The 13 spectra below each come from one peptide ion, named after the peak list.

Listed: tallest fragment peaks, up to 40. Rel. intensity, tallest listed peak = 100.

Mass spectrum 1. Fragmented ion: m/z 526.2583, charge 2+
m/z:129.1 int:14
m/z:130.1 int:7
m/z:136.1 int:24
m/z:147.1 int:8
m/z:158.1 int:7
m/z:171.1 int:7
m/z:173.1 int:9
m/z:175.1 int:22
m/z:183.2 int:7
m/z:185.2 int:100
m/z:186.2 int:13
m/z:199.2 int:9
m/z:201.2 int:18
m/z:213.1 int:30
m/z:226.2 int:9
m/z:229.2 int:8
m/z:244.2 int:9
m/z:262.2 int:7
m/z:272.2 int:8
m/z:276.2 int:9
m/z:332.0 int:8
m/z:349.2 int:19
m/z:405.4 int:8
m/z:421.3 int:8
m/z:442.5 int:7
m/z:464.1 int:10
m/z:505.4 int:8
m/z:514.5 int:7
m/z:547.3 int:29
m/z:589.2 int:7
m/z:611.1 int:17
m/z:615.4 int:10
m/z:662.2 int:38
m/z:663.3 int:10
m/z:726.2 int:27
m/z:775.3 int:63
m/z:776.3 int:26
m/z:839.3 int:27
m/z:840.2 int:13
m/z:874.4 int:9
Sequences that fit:
  LVLDM(+15.99)DSSR	0.99
Source protein: Rho GTPase-activating protein 44 (Arhgap44, Q5SSM3) | Position in protein: 145-153 | Species: Mus musculus
Fragment ions: 158.1 = y1-NH3; 175.1 = y1; 185.2 = a2; 213.1 = b2; 262.2 = y2; 349.2 = y3; 464.1 = y4; 611.1 = y5; 726.2 = y6; 839.3 = y7; 840.2 = y7 M+1

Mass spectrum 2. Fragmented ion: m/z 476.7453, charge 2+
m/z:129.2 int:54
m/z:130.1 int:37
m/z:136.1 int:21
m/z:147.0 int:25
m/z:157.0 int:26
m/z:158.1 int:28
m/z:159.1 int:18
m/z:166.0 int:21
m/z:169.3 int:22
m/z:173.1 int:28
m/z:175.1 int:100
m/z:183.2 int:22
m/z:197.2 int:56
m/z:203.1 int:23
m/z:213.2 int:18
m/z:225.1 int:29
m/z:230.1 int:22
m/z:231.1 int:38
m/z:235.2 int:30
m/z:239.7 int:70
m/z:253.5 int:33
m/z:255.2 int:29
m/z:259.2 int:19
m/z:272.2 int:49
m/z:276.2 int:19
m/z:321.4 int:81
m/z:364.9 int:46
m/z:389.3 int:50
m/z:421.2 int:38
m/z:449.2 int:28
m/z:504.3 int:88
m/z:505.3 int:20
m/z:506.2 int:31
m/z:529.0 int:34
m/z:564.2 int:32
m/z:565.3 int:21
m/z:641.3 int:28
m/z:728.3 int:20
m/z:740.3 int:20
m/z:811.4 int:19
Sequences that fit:
  (-17.03)-QLSHDLTR	0.99
Source protein: Rho guanine nucleotide exchange factor 10 (Arhgef10, Q8C033) | Position in protein: 282-289 | Species: Mus musculus
Fragment ions: 158.1 = y1-NH3; 175.1 = y1; 197.2 = a2; 225.1 = b2; 259.2 = y2-NH3; 276.2 = y2; 321.4 = y5++; 364.9 = y6++; 389.3 = y3; 421.2 = y7++; 449.2 = b4; 504.3 = y4; 505.3 = y4 M+1; 564.2 = b5; 641.3 = y5; 728.3 = y6

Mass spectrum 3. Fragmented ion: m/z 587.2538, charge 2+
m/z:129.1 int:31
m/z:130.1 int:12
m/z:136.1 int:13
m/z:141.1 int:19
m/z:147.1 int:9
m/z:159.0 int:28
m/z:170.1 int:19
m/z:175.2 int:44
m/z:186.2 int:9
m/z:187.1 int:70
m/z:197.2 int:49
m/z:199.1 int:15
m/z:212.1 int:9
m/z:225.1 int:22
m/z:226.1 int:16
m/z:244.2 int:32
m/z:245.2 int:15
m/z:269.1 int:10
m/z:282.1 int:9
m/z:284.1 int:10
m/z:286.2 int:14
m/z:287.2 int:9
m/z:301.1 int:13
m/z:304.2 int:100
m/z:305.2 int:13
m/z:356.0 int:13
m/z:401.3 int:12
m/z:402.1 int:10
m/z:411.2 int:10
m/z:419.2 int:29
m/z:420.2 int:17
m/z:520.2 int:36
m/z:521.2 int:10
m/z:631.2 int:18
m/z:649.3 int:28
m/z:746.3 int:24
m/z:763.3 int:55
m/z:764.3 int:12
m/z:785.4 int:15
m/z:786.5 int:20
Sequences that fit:
  (-17.03)-QIGENETDER	0.99
Source protein: Talin-2 (Tln2, Q71LX4) | Position in protein: 658-667 | Species: Mus musculus
Fragment ions: 175.2 = y1; 197.2 = a2; 225.1 = b2; 282.1 = b3; 286.2 = y2-H2O; 304.2 = y2; 411.2 = b4; 419.2 = y3; 520.2 = y4; 521.2 = y4 M+1; 631.2 = y5-H2O; 649.3 = y5; 746.3 = y6-NH3; 763.3 = y6; 764.3 = y6 M+1

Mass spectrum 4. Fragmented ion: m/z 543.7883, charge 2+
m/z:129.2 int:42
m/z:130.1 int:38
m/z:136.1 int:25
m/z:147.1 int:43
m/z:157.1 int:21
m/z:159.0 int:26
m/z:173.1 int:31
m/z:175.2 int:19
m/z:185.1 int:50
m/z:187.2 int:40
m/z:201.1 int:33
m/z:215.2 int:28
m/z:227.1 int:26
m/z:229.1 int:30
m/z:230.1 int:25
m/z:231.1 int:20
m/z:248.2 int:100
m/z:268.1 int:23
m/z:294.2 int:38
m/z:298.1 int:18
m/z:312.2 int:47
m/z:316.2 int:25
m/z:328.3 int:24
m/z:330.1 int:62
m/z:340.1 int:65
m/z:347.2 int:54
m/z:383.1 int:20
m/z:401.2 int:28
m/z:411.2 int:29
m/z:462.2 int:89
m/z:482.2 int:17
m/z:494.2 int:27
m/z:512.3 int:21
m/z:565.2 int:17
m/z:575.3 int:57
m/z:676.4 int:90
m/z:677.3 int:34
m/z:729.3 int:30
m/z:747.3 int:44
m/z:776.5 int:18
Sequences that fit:
  (-17.03)-QDLATLDVTK	0.99
Fragment ions: 147.1 = y1; 227.1 = b2; 248.2 = y2; 312.2 = a3; 340.1 = b3; 347.2 = y3; 383.1 = a4; 411.2 = b4; 462.2 = y4; 494.2 = b5-H2O; 512.3 = b5; 575.3 = y5; 676.4 = y6; 677.3 = y6 M+1; 729.3 = y7-H2O; 747.3 = y7

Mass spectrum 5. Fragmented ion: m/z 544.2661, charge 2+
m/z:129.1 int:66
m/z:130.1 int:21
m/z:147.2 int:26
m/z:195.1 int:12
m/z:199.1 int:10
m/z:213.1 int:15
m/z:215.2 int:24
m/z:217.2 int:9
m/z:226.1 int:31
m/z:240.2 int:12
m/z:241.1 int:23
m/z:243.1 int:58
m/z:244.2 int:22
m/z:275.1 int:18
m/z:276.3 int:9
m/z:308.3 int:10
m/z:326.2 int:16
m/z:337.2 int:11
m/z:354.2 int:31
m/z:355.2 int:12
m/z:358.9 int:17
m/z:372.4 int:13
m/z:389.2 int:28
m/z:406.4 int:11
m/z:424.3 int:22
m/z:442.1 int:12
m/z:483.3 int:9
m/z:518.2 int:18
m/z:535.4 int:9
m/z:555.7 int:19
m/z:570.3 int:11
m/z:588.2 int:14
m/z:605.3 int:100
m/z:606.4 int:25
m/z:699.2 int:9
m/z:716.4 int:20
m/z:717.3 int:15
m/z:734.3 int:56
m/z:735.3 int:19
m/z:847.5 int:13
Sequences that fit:
  (-17.03)-QELESENKK	0.99
Fragment ions: 129.1 = y1-H2O; 147.2 = y1; 213.1 = a2; 241.1 = b2; 275.1 = y2; 326.2 = a3; 337.2 = b3-NH3; 354.2 = b3; 389.2 = y3; 424.3 = y7++; 483.3 = b4; 518.2 = y4; 535.4 = prec-H2O++; 570.3 = b5; 588.2 = y5-NH3; 605.3 = y5; 606.4 = y5 M+1; 699.2 = b6; 716.4 = y6-H2O; 734.3 = y6; 735.3 = y6 M+1; 847.5 = y7

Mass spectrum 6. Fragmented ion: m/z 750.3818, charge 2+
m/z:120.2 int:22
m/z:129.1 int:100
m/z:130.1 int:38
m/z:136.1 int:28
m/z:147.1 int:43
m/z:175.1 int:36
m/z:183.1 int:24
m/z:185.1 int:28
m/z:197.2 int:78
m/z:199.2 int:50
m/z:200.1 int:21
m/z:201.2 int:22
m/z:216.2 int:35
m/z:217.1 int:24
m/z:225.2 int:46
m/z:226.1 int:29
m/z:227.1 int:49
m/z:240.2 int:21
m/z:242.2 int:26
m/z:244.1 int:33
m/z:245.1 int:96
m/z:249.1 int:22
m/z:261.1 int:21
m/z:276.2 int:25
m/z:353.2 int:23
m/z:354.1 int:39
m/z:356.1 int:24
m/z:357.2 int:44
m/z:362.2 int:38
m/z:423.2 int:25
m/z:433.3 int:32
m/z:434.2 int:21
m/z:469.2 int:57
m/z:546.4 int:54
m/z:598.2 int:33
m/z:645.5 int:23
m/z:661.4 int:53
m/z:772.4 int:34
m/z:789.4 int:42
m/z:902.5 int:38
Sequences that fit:
  (-17.03)-QLEDELQDLASKK	0.99
Source protein: Serine/threonine-protein kinase MRCK beta (Cdc42bpb, Q7TT50) | Position in protein: 796-808 | Species: Mus musculus
Fragment ions: 129.1 = y1-H2O; 147.1 = y1; 197.2 = a2; 225.2 = b2; 354.1 = b3; 362.2 = y3; 433.3 = y4; 469.2 = b4; 546.4 = y5; 598.2 = b5; 661.4 = y6; 789.4 = y7; 902.5 = y8

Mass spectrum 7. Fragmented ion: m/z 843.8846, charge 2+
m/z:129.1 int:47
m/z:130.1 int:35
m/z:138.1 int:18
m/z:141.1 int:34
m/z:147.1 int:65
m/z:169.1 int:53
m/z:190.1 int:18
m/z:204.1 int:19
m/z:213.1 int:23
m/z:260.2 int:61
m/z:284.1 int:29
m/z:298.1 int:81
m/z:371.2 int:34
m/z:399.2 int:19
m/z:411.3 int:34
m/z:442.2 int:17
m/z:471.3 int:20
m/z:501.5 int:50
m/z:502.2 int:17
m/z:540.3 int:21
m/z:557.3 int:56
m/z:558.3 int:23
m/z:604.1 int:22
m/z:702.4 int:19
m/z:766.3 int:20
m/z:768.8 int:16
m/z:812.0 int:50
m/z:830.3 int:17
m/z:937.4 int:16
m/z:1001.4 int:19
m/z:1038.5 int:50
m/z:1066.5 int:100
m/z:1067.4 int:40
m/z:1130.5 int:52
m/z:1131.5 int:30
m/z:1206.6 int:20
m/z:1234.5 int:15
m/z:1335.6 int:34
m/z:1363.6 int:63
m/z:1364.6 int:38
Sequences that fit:
  (+42.01)-M(+15.99)EREPENGEPAEIK	0.99
Source protein: Spartin (Spart, Q8R1X6) | Position in protein: 1-14 | Species: Mus musculus
Fragment ions: 129.1 = y1-H2O; 147.1 = y1; 190.1 = b1; 260.2 = y2; 371.2 = y3-H2O; 442.2 = y4-H2O; 501.5 = b8++; 540.3 = y5-NH3; 557.3 = y5; 558.3 = y5 M+1; 604.1 = b4; 830.3 = b6; 1001.4 = b8; 1066.5 = y10-NH3; 1067.4 = y10-NH3 M+1; 1130.5 = b9; 1131.5 = b9 M+1

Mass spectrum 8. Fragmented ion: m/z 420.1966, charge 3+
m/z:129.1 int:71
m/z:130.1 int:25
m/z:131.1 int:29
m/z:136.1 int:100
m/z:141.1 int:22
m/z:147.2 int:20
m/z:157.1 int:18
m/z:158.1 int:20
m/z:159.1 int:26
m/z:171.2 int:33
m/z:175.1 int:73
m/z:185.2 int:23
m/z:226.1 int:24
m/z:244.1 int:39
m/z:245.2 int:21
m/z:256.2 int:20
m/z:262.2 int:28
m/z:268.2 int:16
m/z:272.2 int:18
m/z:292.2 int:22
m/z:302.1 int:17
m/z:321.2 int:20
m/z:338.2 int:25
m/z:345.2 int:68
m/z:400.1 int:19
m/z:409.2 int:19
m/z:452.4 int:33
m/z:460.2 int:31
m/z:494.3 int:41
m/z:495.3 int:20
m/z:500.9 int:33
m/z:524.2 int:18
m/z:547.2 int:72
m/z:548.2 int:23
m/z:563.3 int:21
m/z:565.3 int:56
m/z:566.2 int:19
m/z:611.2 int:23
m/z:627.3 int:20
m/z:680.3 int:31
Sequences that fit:
  YKNELSDM(+15.99)SR	0.99
Source protein: Huntingtin-interacting protein 1 (Hip1, Q8VD75) | Position in protein: 117-126 | Species: Mus musculus
Fragment ions: 136.1 = immonium Y; 157.1 = y1-H2O; 158.1 = y1-NH3; 175.1 = y1; 262.2 = y2; 268.2 = b4++; 292.2 = b2; 409.2 = y3; 524.2 = y4; 611.2 = y5

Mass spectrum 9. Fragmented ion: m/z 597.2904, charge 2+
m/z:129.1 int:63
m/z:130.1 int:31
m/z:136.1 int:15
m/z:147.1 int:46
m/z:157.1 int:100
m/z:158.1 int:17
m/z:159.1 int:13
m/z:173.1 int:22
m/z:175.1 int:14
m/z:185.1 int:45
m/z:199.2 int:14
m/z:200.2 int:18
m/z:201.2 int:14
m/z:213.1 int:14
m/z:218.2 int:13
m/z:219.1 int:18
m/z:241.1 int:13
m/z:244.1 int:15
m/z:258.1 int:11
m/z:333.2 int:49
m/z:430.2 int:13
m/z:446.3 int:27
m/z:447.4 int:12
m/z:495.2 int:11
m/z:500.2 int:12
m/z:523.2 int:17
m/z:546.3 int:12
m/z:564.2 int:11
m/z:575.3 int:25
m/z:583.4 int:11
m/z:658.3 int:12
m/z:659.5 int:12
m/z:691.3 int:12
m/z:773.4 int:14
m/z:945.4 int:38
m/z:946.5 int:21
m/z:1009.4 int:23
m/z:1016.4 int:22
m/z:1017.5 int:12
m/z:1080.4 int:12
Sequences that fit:
  LAGDDM(+15.99)EISVK	0.99
Source protein: Calpain-1 catalytic subunit (Capn1, O35350) | Position in protein: 553-563 | Species: Mus musculus
Fragment ions: 129.1 = y1-H2O; 147.1 = y1; 157.1 = a2; 185.1 = b2; 333.2 = y3; 446.3 = y4; 575.3 = y5; 1009.4 = y9; 1080.4 = y10

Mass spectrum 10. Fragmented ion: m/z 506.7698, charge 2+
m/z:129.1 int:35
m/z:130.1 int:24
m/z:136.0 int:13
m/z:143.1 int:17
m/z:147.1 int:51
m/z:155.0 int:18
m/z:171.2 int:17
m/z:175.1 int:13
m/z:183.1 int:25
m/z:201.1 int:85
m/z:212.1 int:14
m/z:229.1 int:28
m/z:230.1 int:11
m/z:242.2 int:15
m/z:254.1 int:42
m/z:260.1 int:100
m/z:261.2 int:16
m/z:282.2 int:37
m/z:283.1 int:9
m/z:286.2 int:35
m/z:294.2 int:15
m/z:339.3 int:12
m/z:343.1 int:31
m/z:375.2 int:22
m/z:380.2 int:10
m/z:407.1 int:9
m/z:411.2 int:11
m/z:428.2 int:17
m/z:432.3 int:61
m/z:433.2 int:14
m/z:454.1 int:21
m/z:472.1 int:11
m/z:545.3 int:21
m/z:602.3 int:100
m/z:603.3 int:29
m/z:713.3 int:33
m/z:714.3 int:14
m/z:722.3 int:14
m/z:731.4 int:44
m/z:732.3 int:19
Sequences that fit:
  (-17.03)-QAVEGLGDLK	0.99
Source protein: Histidine--tRNA ligase, cytoplasmic (Hars1, Q61035) | Position in protein: 294-303 | Species: Mus musculus
Fragment ions: 129.1 = y1-H2O; 147.1 = y1; 155.0 = a2; 183.1 = b2; 242.2 = y2-H2O; 254.1 = a3; 260.1 = y2; 282.2 = b3; 375.2 = y3; 411.2 = b4; 432.3 = y4; 433.2 = y4 M+1; 545.3 = y5; 602.3 = y6; 603.3 = y6 M+1; 731.4 = y7; 732.3 = y7 M+1

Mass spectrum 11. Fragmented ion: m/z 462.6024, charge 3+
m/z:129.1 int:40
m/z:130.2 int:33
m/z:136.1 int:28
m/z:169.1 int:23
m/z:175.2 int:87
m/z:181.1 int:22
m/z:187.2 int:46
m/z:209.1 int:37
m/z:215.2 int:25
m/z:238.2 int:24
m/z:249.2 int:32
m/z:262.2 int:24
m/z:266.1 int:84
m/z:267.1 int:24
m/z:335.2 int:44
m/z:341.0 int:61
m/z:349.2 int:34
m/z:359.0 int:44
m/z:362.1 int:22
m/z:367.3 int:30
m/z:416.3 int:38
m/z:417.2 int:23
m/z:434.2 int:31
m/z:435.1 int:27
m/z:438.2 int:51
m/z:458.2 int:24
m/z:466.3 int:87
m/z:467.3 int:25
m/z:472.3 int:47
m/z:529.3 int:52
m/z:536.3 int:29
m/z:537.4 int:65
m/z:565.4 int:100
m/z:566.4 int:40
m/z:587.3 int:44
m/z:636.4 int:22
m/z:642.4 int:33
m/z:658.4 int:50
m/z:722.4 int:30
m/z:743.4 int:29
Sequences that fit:
  RPIVVVADTM(+15.99)LR	0.99
Fragment ions: 129.1 = a1; 175.2 = y1; 349.2 = b3-H2O; 362.1 = y6++; 367.3 = b3; 466.3 = b4; 467.3 = b4 M+1; 536.3 = y4; 565.4 = b5; 566.4 = b5 M+1; 722.4 = y6

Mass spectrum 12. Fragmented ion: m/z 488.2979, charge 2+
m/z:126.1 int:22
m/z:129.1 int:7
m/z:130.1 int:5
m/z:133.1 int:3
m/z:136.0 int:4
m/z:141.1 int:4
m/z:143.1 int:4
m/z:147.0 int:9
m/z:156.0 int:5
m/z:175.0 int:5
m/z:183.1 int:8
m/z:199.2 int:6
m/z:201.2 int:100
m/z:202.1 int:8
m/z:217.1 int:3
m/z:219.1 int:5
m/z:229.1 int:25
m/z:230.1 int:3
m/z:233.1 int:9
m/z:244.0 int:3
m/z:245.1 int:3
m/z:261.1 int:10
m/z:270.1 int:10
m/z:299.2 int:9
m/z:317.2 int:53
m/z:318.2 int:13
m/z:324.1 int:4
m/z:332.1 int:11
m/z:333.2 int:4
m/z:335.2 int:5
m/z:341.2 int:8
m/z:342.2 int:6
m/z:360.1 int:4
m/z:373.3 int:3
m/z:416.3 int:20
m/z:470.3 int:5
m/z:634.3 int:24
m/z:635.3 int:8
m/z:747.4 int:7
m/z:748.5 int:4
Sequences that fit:
  DIIFAVK(+42.01)K	0.99
Source protein: Pyruvate dehydrogenase E1 component subunit beta, mitochondrial (Pdhb, Q9D051) | Position in protein: 348-355 | Species: Mus musculus
Fragment ions: 129.1 = y1-H2O; 147.0 = y1; 201.2 = a2; 229.1 = b2; 299.2 = y2-H2O; 317.2 = y2; 324.1 = b3-H2O; 342.2 = b3; 416.3 = y3; 470.3 = y4-NH3; 634.3 = y5; 635.3 = y5 M+1; 747.4 = y6; 748.5 = y6 M+1

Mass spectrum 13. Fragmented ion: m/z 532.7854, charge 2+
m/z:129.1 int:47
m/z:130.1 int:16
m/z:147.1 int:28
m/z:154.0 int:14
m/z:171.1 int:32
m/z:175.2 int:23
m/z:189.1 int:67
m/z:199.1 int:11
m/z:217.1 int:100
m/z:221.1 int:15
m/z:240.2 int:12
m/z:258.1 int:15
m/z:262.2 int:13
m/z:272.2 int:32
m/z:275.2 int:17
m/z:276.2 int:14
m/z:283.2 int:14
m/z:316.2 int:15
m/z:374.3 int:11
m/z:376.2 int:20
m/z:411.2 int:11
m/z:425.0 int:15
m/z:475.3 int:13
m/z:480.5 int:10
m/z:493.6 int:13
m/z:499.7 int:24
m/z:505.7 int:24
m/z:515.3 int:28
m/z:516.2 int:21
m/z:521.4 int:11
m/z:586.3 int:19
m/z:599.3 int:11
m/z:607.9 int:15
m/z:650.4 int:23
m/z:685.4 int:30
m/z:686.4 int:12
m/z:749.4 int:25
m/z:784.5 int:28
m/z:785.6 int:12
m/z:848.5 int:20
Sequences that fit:
  SEVVEM(+15.99)VKK	0.99
Source protein: Phospholipid-transporting ATPase IA (Atp8a1, P70704) | Position in protein: 782-790 | Species: Mus musculus
Fragment ions: 129.1 = y1-H2O; 147.1 = y1; 189.1 = a2; 199.1 = b2-H2O; 217.1 = b2; 275.2 = y2; 316.2 = b3; 374.3 = y3; 425.0 = y7++; 521.4 = y4; 650.4 = y5; 749.4 = y6; 848.5 = y7

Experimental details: The origin of the sample is Mus musculus. The study asks how inhibiting Hsp90 in the spinal cord changes mu-opioid receptor signaling and morphine pain relief in mice. For proteomics, spinal cord lysates from mice treated intrathecally with the Hsp90 inhibitor 17-AAG or with vehicle (3 mice each) were compared by label-free quantitative proteomics. Data were collected on Orbitrap Fusion Lumos. Fragment m/z values are accurate only to about 0.5.